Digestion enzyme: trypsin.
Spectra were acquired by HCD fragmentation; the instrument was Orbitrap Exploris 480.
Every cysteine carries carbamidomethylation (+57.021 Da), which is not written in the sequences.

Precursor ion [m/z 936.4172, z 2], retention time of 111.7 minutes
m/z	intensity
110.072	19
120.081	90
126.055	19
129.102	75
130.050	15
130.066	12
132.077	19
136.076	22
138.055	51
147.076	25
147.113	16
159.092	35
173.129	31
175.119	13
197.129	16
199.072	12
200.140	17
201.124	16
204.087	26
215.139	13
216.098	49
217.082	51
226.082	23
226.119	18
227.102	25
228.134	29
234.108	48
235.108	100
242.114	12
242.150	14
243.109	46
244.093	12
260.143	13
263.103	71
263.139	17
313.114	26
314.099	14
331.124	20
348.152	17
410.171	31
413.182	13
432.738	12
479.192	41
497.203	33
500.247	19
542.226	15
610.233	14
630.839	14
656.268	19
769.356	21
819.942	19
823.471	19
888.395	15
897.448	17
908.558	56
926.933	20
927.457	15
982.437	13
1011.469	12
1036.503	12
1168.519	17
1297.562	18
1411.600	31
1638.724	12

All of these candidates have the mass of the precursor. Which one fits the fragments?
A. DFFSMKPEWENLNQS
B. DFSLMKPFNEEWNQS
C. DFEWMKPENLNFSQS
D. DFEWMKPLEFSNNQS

Candidate A.

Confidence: 99%
Assignments: immonium F at 120.081; immonium W at 159.092; NL-CO internal at 200.140; y2-H2O at 216.098; y2-NH3 at 217.082; EN-H2O internal at 226.082; PE internal at 227.102; NL internal at 228.134; y2 at 234.108; a2 at 235.108; NQ internal at 243.109; EN internal at 244.093; MK internal at 260.143; b2 at 263.103; y3-NH3 at 331.124; y3 at 348.152; b3 at 410.171; PEW internal at 413.182; b4-H2O at 479.192; b4 at 497.203; PEWE internal at 542.226; b5-H2O at 610.233; PEWEN internal at 656.268; PEWENL internal at 769.356; b8 at 982.437; b9 at 1168.519; b10 at 1297.562; b11 at 1411.600; b13 at 1638.724